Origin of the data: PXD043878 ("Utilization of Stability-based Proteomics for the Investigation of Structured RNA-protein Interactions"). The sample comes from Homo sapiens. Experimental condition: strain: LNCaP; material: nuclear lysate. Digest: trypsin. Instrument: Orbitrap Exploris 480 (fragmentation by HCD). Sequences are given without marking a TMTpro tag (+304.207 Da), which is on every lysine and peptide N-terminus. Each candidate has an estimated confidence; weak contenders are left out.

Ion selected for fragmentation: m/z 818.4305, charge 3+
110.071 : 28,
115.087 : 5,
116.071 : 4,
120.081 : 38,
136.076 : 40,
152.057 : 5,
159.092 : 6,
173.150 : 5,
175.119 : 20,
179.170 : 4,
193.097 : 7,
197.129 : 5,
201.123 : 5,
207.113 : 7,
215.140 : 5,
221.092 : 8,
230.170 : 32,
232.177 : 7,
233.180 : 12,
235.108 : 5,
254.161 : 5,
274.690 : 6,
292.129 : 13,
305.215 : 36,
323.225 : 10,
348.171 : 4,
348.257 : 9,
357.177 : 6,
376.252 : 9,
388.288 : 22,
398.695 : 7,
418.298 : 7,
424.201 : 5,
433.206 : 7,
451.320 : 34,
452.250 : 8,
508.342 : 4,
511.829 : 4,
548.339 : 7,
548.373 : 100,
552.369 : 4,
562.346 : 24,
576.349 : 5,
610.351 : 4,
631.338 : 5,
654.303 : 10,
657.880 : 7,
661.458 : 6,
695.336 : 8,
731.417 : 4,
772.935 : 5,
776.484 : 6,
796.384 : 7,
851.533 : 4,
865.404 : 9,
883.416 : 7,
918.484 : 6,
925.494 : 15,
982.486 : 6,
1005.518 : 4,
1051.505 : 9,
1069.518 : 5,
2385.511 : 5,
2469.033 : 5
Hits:
1) M(ox)QDTSVSFGYQLDLPK [99%]
Modified residues: oxidation on M1
Chemical formula: C97[13C]14H175N21[15N]4O34S
Theoretical neutral mass: 2452.2805 Da
Error: -4.4 ppm
Bonds covered: 10 of 15
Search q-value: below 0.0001
Protein match: Mitochondrial import receptor subunit TOM40 homolog (TOMM40, O96008)
Protein positions: 294-309
Species: Homo sapiens
Observed mass: 2452.270 Da
Peak assignments:
* 451.320 = y1
* 548.373 = y2
* 274.690 = y2(2+)
* 661.458 = y3
* 776.484 = y4
* 452.250 = b1
* 695.336 = b3
* 796.384 = b4
* 883.416 = b5
* 982.486 = b6
* 1069.518 = b7
* 610.351 = y8-H2O(2+)
* 631.338 = b3-CH4SO
* 865.404 = b5-H2O
* 918.484 = b6-CH4SO
* 1005.518 = b7-CH4SO
* 1051.505 = b7-H2O
* 193.097 = int(GY-CO)
* 207.113 = int(SF-CO)
* 221.092 = int(GY)
* 235.108 = int(SF)
* 292.129 = int(YQ)
* 357.177 = int(QLD)
* 120.081 = immonium F
* 136.076 = immonium Y
* 305.215 = cleaved tag